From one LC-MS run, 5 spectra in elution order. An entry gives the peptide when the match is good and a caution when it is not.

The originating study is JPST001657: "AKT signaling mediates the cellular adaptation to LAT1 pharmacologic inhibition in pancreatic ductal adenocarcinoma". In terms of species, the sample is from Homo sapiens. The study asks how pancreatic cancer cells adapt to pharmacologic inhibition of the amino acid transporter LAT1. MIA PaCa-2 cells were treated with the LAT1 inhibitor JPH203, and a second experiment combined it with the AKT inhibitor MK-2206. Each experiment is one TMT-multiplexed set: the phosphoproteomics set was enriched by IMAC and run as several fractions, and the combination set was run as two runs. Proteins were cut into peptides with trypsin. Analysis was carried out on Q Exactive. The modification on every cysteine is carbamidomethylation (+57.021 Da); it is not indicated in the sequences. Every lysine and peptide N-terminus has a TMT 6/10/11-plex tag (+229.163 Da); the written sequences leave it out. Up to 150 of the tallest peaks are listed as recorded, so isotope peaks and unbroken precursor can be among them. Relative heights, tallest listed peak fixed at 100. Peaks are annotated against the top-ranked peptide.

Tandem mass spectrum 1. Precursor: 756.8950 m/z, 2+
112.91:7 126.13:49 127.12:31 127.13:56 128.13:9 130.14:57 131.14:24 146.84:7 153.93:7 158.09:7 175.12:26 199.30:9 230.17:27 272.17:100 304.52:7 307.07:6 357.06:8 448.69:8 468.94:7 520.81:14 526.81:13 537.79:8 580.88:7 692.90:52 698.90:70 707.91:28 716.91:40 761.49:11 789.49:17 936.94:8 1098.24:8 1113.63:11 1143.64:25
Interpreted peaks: 175.12 is y1; 272.17 is y2; 789.49 is b3; 158.09 is y1-NH3; 1143.64 is b7-H3PO4; 761.49 is a3; 707.91 is p-H3PO4 2+; 230.17 is cleaved tag; 126.13 is tag reporter; 127.12 is tag reporter; 127.13 is tag reporter; 128.13 is tag reporter; 130.14 is tag reporter; 131.14 is tag reporter
Possible identities: {"DSKPSST(ph)PR": "75%", "DSKPS(ph)STPR": "5%", "DSKPSS(ph)TPR": "5%"}

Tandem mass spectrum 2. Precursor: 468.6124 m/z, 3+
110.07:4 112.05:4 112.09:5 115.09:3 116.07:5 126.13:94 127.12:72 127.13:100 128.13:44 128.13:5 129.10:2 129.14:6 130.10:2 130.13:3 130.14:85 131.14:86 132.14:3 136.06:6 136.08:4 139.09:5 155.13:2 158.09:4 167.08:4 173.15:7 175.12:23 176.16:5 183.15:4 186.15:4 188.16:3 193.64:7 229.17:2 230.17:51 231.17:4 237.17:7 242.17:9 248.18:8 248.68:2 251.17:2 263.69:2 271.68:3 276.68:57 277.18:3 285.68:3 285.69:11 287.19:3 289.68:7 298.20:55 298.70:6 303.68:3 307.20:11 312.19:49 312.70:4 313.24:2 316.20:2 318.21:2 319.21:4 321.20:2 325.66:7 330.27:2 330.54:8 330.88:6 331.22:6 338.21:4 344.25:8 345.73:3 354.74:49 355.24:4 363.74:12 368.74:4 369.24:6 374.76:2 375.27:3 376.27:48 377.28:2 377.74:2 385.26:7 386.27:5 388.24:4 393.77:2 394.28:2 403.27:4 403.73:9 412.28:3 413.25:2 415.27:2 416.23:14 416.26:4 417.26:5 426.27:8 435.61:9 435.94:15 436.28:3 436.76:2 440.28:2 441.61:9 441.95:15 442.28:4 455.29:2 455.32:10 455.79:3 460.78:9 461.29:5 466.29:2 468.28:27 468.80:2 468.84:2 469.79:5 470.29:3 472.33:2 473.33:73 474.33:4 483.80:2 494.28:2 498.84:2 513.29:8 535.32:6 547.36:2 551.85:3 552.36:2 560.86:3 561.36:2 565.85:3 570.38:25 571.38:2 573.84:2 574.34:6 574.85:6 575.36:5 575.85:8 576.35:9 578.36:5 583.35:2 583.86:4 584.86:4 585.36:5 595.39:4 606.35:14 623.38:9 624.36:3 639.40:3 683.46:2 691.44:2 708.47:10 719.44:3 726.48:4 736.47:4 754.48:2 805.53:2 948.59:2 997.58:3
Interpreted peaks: 376.27 is y1; 473.33 is y2; 237.17 is y2 2+; 570.38 is y3; 285.69 is y3 2+; 683.46 is y4; 386.27 is b1; 193.64 is b1 2+; 242.17 is b2 2+; 325.66 is b3 2+; 455.32 is y2-H2O; 369.24 is y5-NH3 2+; 276.68 is b3-H3PO4 2+; 623.38 is b4-H3PO4; 312.19 is b4-H3PO4 2+; 736.47 is b5-H3PO4; 368.74 is b5-H3PO4 2+; 417.26 is b6-H3PO4 2+; 112.09 is immonium R-NH3; 230.17 is cleaved tag; 126.13 is tag reporter; 127.12 is tag reporter; 127.13 is tag reporter; 128.13 is tag reporter; 128.13 is tag reporter; 129.14 is tag reporter; 130.13 is tag reporter; 130.14 is tag reporter; 131.14 is tag reporter; 132.14 is tag reporter 13C; 231.17 is cleaved tag 13C; 277.18 is b3-H3PO4 2+ 13C; 312.70 is b4-H3PO4 2+ 13C; 377.28 is y1 13C; 474.33 is y2 13C; 571.38 is y3 13C
Possible identities: {"RPS(ph)ALPPK": "99%"}

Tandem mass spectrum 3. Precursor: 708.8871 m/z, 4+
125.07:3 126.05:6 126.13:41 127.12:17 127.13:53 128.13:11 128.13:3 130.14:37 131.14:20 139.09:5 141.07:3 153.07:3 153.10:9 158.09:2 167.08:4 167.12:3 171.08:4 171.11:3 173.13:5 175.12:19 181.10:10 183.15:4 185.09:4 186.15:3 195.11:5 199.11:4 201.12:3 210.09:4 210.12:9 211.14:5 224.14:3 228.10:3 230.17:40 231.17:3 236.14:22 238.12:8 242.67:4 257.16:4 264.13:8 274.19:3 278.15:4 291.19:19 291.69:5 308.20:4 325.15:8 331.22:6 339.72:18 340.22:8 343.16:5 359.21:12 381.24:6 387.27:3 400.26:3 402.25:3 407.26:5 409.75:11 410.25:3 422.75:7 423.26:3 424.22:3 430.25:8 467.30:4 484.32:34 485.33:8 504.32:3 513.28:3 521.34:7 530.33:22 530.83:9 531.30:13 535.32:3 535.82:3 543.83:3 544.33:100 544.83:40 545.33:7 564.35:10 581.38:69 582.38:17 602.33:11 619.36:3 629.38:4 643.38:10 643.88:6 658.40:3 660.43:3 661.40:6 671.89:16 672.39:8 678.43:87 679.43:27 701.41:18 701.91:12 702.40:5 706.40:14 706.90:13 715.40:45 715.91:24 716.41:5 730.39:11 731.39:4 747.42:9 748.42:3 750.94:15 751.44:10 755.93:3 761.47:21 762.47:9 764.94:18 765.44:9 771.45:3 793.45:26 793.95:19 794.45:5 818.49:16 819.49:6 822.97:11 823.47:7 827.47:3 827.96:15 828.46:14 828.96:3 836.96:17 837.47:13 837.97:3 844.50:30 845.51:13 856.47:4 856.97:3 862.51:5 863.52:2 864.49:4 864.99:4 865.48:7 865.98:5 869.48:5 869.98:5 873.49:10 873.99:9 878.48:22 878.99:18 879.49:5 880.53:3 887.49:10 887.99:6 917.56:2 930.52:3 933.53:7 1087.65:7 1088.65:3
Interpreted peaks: 175.12 is y1; 274.19 is y2; 387.27 is y3; 484.32 is y4; 242.67 is y4 2+; 581.38 is y5; 291.19 is y5 2+; 678.43 is y6; 339.72 is y6 2+; 359.21 is b1; 430.25 is b2; 531.30 is b3; 602.33 is b4; 730.39 is b5; 1087.65 is b6; 544.33 is b6 2+; 643.38 is b8 2+; 671.89 is b9 2+; 715.40 is b10 2+; 764.94 is b11 2+; 793.45 is b12 2+; 836.96 is b13 2+; 887.49 is b14 2+; 158.09 is y1-NH3; 257.16 is y2-NH3; 467.30 is y4-NH3; 564.35 is y5-NH3; 661.40 is y6-NH3; 761.47 is y7-H3PO4; 381.24 is y7-H3PO4 2+; 862.51 is y8-H3PO4; 513.28 is b3-H2O; 535.32 is b6-H2O 2+; 535.82 is b6-NH3 2+; 706.40 is b10-H2O 2+; 755.93 is b11-H2O 2+; 827.96 is b13-H2O 2+; 878.48 is b14-H2O 2+; 331.22 is a1; 402.25 is a2; 167.12 is internal-PP-CO; 171.11 is internal-PT-CO; 173.13 is internal-TV-CO; 181.10 is internal-PT-H2O; 183.15 is internal-PL-CO; 195.11 is internal-PP; 199.11 is internal-PT; 201.12 is internal-TV; 211.14 is internal-PL; 308.20 is internal-PPL; 343.16 is internal-PTGS; 407.26 is internal-PPLV; 504.32 is internal-PPPLV; 230.17 is cleaved tag; 126.13 is tag reporter; 127.12 is tag reporter; 127.13 is tag reporter; 128.13 is tag reporter; 128.13 is tag reporter; 130.14 is tag reporter; 131.14 is tag reporter; 231.17 is cleaved tag 13C; 291.69 is y5 2+ 13C; 340.22 is y6 2+ 13C; 485.33 is y4 13C; 544.83 is b6 2+ 13C; 545.33 is b6 2+ 13C2; 582.38 is y5 13C; 643.88 is b8 2+ 13C; 672.39 is b9 2+ 13C; 679.43 is y6 13C; 706.90 is b10-H2O 2+ 13C; 715.91 is b10 2+ 13C; 716.41 is b10 2+ 13C2; 731.39 is b5 13C; 762.47 is y7-H3PO4 13C; 765.44 is b11 2+ 13C; 793.95 is b12 2+ 13C; 794.45 is b12 2+ 13C2; 828.46 is b13-H2O 2+ 13C; 828.96 is b13-H2O 2+ 13C2; 837.47 is b13 2+ 13C; 837.97 is b13 2+ 13C2; 863.52 is y8-H3PO4 13C; 878.99 is b14-H2O 2+ 13C; 879.49 is b14-H2O 2+ 13C2; 887.99 is b14 2+ 13C; 1088.65 is b6 13C
Possible identities: {"EATAQKPTGSVGSTVTT(ph)PPPLVR": "98%"}

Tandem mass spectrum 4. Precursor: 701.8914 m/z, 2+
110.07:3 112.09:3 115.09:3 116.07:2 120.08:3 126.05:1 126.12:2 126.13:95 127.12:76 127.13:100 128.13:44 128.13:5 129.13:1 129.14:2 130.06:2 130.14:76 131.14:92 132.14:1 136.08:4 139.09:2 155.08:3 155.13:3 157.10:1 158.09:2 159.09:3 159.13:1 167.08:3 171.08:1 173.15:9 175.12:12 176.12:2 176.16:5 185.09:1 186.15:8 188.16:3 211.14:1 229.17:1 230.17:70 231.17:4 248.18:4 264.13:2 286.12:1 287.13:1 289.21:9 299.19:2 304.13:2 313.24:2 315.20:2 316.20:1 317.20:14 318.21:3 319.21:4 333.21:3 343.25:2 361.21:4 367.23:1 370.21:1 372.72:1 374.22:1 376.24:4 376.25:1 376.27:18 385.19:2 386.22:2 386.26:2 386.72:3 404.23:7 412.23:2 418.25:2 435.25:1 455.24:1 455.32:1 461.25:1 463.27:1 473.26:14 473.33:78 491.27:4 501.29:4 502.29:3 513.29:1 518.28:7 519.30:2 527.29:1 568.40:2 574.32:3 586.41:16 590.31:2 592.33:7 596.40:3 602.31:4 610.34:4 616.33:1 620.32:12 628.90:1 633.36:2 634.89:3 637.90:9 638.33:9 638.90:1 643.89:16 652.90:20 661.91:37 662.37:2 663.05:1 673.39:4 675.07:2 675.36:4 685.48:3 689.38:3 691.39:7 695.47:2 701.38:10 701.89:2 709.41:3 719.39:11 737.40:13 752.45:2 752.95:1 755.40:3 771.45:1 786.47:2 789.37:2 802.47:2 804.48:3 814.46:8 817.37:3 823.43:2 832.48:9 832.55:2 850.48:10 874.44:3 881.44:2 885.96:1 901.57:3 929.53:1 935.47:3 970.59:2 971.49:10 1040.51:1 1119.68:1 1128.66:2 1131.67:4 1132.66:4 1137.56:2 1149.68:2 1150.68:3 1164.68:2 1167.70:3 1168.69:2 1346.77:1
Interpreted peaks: 376.27 is y1; 473.33 is y2; 586.41 is y3; 685.48 is y4; 832.55 is y5; 317.20 is b1; 404.23 is b2; 817.37 is b5; 455.32 is y2-H2O; 568.40 is y3-H2O; 901.57 is y6-H3PO4; 491.27 is y6-H2O 2+; 386.22 is b2-H2O; 473.26 is b3-H3PO4; 620.32 is b4-H3PO4; 719.39 is b5-H3PO4; 832.48 is b6-H3PO4; 929.53 is b7-H3PO4; 289.21 is a1; 376.24 is a2; 789.37 is a5; 652.90 is p-H3PO4 2+; 701.89 is p 2+; 120.08 is immonium F; 230.17 is cleaved tag; 126.12 is tag reporter; 126.13 is tag reporter; 127.12 is tag reporter; 127.13 is tag reporter; 128.13 is tag reporter; 128.13 is tag reporter; 129.13 is tag reporter; 129.14 is tag reporter; 130.14 is tag reporter; 131.14 is tag reporter; 132.14 is tag reporter 13C; 231.17 is cleaved tag 13C
Possible identities: {"SSS(ph)FVLPK": "98%"}

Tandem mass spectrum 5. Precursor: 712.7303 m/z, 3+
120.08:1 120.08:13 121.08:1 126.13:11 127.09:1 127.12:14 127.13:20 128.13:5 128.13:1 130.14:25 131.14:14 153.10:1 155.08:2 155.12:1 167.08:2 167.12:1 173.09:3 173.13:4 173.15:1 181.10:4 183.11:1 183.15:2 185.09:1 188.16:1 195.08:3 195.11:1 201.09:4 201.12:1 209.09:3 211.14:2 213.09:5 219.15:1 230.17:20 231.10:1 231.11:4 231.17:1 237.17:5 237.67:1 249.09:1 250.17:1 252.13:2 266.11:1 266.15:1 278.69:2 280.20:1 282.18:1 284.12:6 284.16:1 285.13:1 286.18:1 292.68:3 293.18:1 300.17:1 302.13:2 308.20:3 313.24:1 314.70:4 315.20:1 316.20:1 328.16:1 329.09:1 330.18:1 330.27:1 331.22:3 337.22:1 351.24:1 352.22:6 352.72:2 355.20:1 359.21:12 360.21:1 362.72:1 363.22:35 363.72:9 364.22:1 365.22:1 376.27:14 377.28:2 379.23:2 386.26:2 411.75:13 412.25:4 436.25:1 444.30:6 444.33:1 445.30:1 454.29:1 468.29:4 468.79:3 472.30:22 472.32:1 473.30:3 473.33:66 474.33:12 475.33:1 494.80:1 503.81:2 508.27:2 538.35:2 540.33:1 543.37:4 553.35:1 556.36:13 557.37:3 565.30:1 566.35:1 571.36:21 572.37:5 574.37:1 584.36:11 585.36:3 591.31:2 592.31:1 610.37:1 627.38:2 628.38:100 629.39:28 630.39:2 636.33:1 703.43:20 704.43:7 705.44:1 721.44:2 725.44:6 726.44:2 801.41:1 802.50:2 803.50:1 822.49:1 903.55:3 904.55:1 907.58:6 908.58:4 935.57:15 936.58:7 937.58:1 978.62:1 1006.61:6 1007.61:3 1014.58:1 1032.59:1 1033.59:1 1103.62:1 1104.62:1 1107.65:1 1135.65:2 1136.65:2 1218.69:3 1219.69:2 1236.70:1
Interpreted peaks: 376.27 is y1; 473.33 is y2; 237.17 is y2 2+; 801.41 is y4; 359.21 is b1; 472.30 is b2; 571.36 is b3; 628.38 is b4; 725.44 is b5; 822.49 is b6; 935.57 is b7; 1006.61 is b8; 1135.65 is b9; 1236.70 is b10; 556.36 is y3-H3PO4; 636.33 is y3-H2O; 278.69 is y3-H3PO4 2+; 703.43 is y4-H3PO4; 352.22 is y4-H3PO4 2+; 802.50 is y5-H3PO4; 903.55 is y6-H3PO4; 1032.59 is y7-H3PO4; 1103.62 is y8-H3PO4; 553.35 is b3-H2O; 610.37 is b4-H2O; 1218.69 is b10-H2O; 331.22 is a1; 444.30 is a2; 543.37 is a3; 907.58 is a7; 978.62 is a8; 1107.65 is a9; 127.09 is internal-GP-CO; 155.08 is internal-GP; 167.12 is internal-PP-CO; 173.09 is internal-AE-CO; 173.13 is internal-TV-CO; 183.11 is internal-TV-H2O; 183.15 is internal-PL-CO; 195.11 is internal-PP; 201.09 is internal-AE; 201.12 is internal-TV; 211.14 is internal-PL; 213.09 is internal-ET-H2O; 231.10 is internal-ET; 252.13 is internal-GPP; 282.18 is internal-PLA; 284.12 is internal-AET-H2O; 302.13 is internal-AET; 308.20 is internal-PPL; 329.09 is internal-FT(ph); 365.22 is internal-GPPL; 379.23 is internal-PPLA; 508.27 is internal-PPLAE; 120.08 is immonium F; 230.17 is cleaved tag; 126.13 is tag reporter; 127.12 is tag reporter; 127.13 is tag reporter; 128.13 is tag reporter; 128.13 is tag reporter; 130.14 is tag reporter; 131.14 is tag reporter; 121.08 is immonium F 13C; 231.17 is cleaved tag 13C; 237.67 is y2 2+ 13C; 285.13 is internal-AET-H2O 13C; 352.72 is y4-H3PO4 2+ 13C; 360.21 is b1 13C; 377.28 is y1 13C; 445.30 is a2 13C; 473.30 is b2 13C; 474.33 is y2 13C; 475.33 is y2 13C2; 557.37 is y3-H3PO4 13C; 572.37 is b3 13C; 629.39 is b4 13C; 630.39 is b4 13C2; 704.43 is y4-H3PO4 13C; 705.44 is y4-H3PO4 13C2; 726.44 is b5 13C; 803.50 is y5-H3PO4 13C; 904.55 is y6-H3PO4 13C; 908.58 is a7 13C; 936.58 is b7 13C; 937.58 is b7 13C2; 1007.61 is b8 13C; 1033.59 is y7-H3PO4 13C; 1104.62 is y8-H3PO4 13C; 1136.65 is b9 13C; 1219.69 is b10-H2O 13C
Possible identities: {"ELVGPPLAETVFT(ph)PK": "99%"}